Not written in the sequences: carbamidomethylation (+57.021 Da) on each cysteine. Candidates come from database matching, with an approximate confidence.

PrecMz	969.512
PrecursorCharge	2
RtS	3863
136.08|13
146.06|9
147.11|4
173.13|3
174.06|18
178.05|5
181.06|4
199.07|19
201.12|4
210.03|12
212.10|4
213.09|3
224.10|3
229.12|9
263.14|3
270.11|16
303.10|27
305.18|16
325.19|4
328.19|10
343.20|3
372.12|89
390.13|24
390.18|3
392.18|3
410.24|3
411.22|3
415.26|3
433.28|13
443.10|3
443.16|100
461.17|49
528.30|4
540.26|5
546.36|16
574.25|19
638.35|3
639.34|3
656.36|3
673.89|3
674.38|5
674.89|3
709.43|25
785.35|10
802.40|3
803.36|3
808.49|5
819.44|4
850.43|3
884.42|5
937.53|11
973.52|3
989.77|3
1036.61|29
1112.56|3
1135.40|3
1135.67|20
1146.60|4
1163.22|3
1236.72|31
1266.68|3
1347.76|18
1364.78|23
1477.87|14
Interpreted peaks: {"y1 +K": 147.11, "y3 +SA": 305.18, "y4 +K": 433.28, "y5 +L": 546.36, "y6 +Y": 709.43, "y7 +V": 808.49, "y8 +E": 937.53, "y9 +V": 1036.61, "y10 +V": 1135.67, "y11 +T": 1236.72, "y12 +Q": 1364.78, "y13 +I": 1477.87, "b1 +[Acetyl]-M": 174.06, "b2 +E": 303.10, "b3 +S": 390.13, "b4 +A": 461.17, "b5 +I": 574.25, "b7 +QT": 803.36, "y2-NH3": 201.12, "y4-H2O": 415.26, "y12-NH3": 1347.76, "y12-H2O++": 673.89, "y12-NH3++": 674.38, "b3-H2O": 372.12, "b4-H2O": 443.16, "b7-H2O": 785.35, "b8-H2O": 884.42, "a1": 146.06, "int(VE)": 229.12, "int(VY)": 263.14, "int(IQT-H2O)": 325.19, "int(VVE)": 328.19, "int(IQT)": 343.20, "Imm-Y": 136.08}
First choice: [Acetyl]-MESAIQTVVEVYLKSAK - 0.99
Modifications: acetylation on the N-terminus; Share of listed intensity explained: 82%; Protein's organism: Salmo salar; Residues the ladder does not order: S15-A16

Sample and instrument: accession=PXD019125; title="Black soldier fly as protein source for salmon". The specimen is from Salmo salar. The study tested how diets with graded levels of black soldier fly larvae meal or paste, replacing part of the protein of a fishmeal and plant protein control diet, affect gut health, immune response and the skin mucus proteome of pre-smolt Atlantic salmon. Seven diets (two controls, three larvae meal levels, two larvae paste levels) were fed to triplicate tanks for seven weeks, and skin mucus from three fish per diet was analysed by label-free proteomics. The sample: material: skin mucus; time: 7 weeks of feeding. Enzyme used for proteolysis: trypsin. The peptide ions were fragmented by HCD; the mass spectrometer was Q Exactive.